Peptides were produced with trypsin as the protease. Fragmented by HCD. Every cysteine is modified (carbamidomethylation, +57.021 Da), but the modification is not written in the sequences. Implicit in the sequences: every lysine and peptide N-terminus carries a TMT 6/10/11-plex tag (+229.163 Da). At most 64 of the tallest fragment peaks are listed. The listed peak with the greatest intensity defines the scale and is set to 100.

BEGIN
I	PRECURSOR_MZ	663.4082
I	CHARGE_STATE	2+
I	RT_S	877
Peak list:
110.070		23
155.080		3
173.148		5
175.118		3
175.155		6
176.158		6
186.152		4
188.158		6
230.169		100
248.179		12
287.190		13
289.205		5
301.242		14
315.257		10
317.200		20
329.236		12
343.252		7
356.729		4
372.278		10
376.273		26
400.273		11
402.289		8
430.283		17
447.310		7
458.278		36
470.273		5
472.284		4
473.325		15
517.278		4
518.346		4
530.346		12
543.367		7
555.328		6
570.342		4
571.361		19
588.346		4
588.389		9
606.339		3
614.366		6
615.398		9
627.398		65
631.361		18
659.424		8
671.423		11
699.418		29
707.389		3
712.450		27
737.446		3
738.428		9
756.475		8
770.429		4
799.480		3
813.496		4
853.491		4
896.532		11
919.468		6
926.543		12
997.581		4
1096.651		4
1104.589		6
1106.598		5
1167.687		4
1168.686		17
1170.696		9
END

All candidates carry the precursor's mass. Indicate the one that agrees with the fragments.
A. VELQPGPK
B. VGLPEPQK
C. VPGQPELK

VELQPGPK, listed as A. Per candidate, the matched b and y ions number 10 for A, 3 for B and 3 for C.

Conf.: 99%
Explained peaks: 230.169 (tag ion); 627.398 (y4+); 458.278 (b2+); 699.418 (b4+); 376.273 (y1+); 571.361 (b3+); 430.283 (a2+); 473.325 (y2+); 301.242 (a1+); 329.236 (b1+); 530.346 (y3+); 671.423 (a4+); 738.428 (y5-NH3+); 543.367 (a3+); 997.581 (y7+); 853.491 (b6+)